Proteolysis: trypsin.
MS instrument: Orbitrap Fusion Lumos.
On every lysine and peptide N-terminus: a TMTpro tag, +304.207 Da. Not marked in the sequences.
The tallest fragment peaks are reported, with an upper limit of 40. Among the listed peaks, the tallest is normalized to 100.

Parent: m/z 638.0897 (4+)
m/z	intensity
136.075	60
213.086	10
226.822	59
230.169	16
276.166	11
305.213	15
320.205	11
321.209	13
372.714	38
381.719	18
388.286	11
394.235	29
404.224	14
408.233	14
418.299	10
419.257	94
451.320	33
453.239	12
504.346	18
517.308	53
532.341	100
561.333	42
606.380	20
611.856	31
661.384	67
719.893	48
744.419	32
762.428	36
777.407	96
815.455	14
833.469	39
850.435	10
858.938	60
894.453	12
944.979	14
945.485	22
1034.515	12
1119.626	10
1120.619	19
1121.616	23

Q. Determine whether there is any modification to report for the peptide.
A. The answer is no.

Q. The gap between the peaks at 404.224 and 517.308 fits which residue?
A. It works out to 113.084, which fits leucine or isoleucine (L/I) (residue mass 113.084).

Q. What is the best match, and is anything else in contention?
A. {"NIETAYDDTTGKDIQTR": 0.99}

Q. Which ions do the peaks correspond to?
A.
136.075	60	imm Y
213.086	10	unassigned
226.822	59	unassigned
230.169	16	unassigned
276.166	11	y2+
305.213	15	cleaved tag
320.205	11	unassigned
321.209	13	unassigned
372.714	38	unassigned
381.719	18	unassigned
388.286	11	unassigned
394.235	29	unassigned
404.224	14	y3+
408.233	14	unassigned
418.299	10	unassigned
419.257	94	b1+
451.320	33	unassigned
453.239	12	unassigned
504.346	18	a2+
517.308	53	y4+
532.341	100	b2+
561.333	42	y7++
606.380	20	unassigned
611.856	31	y8++
661.384	67	b3+
719.893	48	y10++
744.419	32	b4-H2O+
762.428	36	b4+
777.407	96	y11++
815.455	14	b5-H2O+
833.469	39	b5+
850.435	10	unassigned
858.938	60	y12++
894.453	12	y13++
944.979	14	y14++
945.485	22	y14++ isotope
1034.515	12	unassigned
1119.626	10	unassigned
1120.619	19	unassigned
1121.616	23	unassigned

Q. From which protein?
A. HD-GYP domain-containing protein (Bd1817, Q6MM30), residues 72 to 88.